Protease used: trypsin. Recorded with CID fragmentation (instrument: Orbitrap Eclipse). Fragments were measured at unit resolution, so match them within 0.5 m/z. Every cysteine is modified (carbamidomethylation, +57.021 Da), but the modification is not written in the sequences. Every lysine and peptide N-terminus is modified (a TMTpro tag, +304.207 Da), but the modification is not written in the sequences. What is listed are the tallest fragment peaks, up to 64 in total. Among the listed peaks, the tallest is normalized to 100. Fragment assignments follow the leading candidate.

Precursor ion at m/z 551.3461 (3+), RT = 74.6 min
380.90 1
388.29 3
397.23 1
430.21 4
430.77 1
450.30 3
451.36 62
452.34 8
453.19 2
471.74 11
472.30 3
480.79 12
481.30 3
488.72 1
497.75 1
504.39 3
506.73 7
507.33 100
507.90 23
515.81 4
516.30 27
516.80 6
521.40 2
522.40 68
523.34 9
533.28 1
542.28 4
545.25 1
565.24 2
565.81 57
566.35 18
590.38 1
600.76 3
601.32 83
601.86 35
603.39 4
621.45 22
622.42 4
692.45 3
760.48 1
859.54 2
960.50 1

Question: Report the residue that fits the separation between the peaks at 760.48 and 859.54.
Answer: It works out to 99.06, which fits valine (V) (residue mass 99.07).

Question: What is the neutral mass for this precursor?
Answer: 1651.016 Da, obtained as 3 × (m/z − 1.00728).

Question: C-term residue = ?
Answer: K, that is, lysine.

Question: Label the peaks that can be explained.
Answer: y1 451.36 | y2 522.40 | y3 621.45 | y4 692.45 | b5 760.48 | b6 859.54 | b6 2+ 430.21 | b7 2+ 480.79 | b8 2+ 516.30 | b9 2+ 565.81 | b10 2+ 601.32 | y3-H2O 603.39 | y5-H2O 2+ 388.29 | b7-H2O 2+ 471.74 | b8-H2O 2+ 507.33 | y1 iso1 452.34 | y2 iso1 523.34 | y3 iso1 622.42

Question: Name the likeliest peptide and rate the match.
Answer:
1. GAVLDVTAVAK, probability 99%

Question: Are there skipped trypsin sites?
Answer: None.

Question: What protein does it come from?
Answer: Alanine racemase N-terminal domain-containing protein (KY5_4040, A0A291QBW1), residues 220 to 230.

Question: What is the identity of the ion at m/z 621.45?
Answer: At m/z 621.45: y3, corresponding to the last 3 residues (VAK), charge 1+.